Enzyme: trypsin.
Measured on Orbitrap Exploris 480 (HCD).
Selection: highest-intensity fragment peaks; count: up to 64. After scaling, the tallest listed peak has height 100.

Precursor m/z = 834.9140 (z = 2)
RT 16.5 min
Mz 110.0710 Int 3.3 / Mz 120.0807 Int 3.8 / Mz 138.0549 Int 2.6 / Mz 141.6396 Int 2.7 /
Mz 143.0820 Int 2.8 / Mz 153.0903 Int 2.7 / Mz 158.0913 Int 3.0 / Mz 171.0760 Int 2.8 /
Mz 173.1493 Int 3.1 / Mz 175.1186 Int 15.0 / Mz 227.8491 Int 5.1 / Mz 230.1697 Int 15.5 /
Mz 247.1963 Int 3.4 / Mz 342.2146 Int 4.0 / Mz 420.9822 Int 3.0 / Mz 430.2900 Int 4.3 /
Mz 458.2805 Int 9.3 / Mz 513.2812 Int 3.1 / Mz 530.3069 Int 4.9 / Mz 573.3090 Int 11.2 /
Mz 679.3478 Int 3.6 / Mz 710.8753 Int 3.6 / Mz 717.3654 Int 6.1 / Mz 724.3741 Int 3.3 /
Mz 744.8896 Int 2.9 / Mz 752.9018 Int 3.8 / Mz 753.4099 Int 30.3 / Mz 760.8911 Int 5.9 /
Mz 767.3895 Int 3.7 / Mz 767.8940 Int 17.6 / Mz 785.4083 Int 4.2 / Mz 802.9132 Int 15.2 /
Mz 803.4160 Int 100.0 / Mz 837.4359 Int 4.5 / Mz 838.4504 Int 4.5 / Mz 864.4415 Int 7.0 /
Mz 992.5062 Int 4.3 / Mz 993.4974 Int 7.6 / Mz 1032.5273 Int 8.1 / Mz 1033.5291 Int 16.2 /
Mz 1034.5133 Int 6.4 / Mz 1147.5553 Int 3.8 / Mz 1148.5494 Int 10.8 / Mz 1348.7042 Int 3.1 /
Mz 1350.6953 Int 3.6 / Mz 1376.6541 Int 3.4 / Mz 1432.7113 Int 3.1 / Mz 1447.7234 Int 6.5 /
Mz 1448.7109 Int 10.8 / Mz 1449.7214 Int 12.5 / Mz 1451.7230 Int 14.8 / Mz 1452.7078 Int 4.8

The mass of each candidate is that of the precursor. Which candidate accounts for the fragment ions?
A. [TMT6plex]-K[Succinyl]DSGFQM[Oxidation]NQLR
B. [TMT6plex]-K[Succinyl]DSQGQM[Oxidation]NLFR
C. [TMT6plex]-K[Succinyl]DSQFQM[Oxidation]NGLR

Option A: [TMT6plex]-K[Succinyl]DSGFQM[Oxidation]NQLR.

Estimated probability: 0.90
Fragment ions:
175.12 y1
530.31 y4
458.28 b1
573.31 b2
717.37 b4
864.44 b5
992.51 b6
158.09 y1-NH3
513.28 y4-NH3
1032.53 y9-CH4SO
1147.56 y10-CH4SO
430.29 a1
802.91 precursor-CH4SO^2
120.08 F immonium
230.17 tag ion